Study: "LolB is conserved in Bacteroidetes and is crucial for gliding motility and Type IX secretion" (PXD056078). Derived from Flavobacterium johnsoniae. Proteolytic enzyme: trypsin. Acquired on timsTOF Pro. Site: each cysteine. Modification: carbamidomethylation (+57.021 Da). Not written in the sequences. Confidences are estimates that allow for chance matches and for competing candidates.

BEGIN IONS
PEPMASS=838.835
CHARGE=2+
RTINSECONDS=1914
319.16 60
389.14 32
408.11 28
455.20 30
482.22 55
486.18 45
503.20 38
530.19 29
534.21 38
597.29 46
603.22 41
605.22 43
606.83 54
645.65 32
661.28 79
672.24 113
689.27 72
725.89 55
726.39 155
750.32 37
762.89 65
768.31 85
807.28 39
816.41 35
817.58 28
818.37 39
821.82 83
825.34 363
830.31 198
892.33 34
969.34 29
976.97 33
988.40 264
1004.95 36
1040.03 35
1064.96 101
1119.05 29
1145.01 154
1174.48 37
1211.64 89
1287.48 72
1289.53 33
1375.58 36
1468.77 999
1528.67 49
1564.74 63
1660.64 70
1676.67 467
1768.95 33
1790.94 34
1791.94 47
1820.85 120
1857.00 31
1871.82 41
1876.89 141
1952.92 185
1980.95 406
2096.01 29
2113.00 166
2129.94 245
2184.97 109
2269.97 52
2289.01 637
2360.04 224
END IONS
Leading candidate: WDSNWYGGNDYGDK [firm]
Formula: C75H93N19O26
Matched intensity: 28%
Protein match: Small ribosomal subunit protein uS3 (rpsC, A5FMZ4)
Protein's organism: Flavobacterium johnsoniae
Precursor neutral mass: 1675.655 Da
Peptide ends: one end was not made by the enzyme
Peak annotations:
ion	m/z
y3	319.16
y4	482.22
y7	768.31
y8	825.34
y9	988.40
y10	1174.48
y12	1375.58
b3	389.14
b4	503.20
b5	689.27
y7-18	750.32
y9-17(2+)	486.18
b5-17	672.24
b7-17	892.33
a5	661.28
prec-17(2+)	830.31
prec	1676.67